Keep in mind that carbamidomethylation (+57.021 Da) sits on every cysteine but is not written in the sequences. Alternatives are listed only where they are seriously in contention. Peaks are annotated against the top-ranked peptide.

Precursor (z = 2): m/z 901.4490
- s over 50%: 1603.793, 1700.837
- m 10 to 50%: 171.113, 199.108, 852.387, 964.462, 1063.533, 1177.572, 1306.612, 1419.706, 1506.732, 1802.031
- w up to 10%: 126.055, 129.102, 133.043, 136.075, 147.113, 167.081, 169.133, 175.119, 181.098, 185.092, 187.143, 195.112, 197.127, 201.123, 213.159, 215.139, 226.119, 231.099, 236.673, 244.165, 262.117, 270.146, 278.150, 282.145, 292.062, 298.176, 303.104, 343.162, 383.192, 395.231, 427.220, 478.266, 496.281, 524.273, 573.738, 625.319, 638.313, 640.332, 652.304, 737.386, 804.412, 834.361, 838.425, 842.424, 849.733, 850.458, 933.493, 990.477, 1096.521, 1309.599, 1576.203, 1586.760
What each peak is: 175.119 [y1]; 964.462 [y7]; 1063.533 [y8]; 1177.572 [y9]; 1306.612 [y10]; 1419.706 [y11]; 1506.732 [y12]; 1603.793 [y13]; 1700.837 [y14]; 199.108 [b2]; 383.192 [b4]; 496.281 [b5]; 625.319 [b6]; 838.425 [b8]; 834.361 [y6-NH3]; 1586.760 [y13-NH3]; 842.424 [y14-NH3++]; 181.098 [b2-H2O]; 278.150 [b3-H2O]; 478.266 [b5-H2O]; 933.493 [b9-H2O]; 171.113 [a2]; 167.081 [internal-PS-H2O]; 185.092 [internal-PS]; 195.112 [internal-PP]; 201.123 [internal-SL]; 213.159 [internal-VL]; 226.119 [internal-PQ]; 282.145 [internal-PPS]; 298.176 [internal-PSL]; 343.162 [internal-ENV]; 395.231 [internal-PPSL]; 427.220 [internal-PSLE]; 524.273 [internal-PPSLE]; 638.313 [internal-PPSLEN]; 640.332 [internal-PSLENV]; 133.043 [C(cam) immonium]; 136.075 [Y immonium]
Matches:
  TPPSLENVLPQCYQR - 99%
Monoisotopic mass: 1800.8829 Da | Cleavages seen: 9 of 14 | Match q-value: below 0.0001 | Neutral mass: 1800.883 Da

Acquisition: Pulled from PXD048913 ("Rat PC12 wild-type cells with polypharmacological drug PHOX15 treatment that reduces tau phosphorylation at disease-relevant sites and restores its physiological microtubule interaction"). Organism of origin: Rattus norvegicus. The study tests whether the 2-phenyloxazole compound PHOX15, which inhibits tau aggregation and the tau kinases GSK3β and Cdk5, changes protein levels and phosphorylation in neuronal cells. Neuronally differentiated rat PC12 cells were treated with PHOX15 or DMSO carrier and analysed by label-free proteomics and TiO2-enriched phosphoproteomics. The proteins had been digested by trypsin. The instrument was Q Exactive.